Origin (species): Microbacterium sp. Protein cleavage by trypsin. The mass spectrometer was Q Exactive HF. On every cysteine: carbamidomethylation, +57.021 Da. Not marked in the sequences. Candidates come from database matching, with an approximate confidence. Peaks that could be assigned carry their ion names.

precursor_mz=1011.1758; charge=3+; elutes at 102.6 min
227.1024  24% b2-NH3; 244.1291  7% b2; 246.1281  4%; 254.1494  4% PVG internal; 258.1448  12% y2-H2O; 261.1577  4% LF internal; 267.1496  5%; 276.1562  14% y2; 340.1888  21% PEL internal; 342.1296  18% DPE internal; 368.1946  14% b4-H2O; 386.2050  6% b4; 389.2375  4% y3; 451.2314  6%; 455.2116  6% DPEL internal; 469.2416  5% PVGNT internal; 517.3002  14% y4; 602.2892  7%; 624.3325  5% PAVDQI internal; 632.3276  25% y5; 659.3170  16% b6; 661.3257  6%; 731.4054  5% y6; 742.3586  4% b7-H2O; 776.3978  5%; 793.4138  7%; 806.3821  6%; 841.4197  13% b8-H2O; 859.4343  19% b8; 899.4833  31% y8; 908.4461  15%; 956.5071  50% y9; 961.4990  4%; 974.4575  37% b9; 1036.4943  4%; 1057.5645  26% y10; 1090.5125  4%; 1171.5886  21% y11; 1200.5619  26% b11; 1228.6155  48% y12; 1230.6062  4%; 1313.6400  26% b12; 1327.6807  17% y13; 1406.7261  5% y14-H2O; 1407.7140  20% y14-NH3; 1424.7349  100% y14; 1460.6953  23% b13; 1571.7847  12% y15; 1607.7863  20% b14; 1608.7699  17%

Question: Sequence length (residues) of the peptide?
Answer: A total of 28 residues.

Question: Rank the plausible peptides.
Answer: {"DKAACLTVDPELFFPVGNTGPAVDQIEK": "99%"}

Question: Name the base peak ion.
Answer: The peak at m/z 1424.7349 is y14: the last 14 residues (PVGNTGPAVDQIEK), charge 1+.

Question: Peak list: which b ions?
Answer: b2, b4, b6, b8, b9, b11, b12, b13 and b14.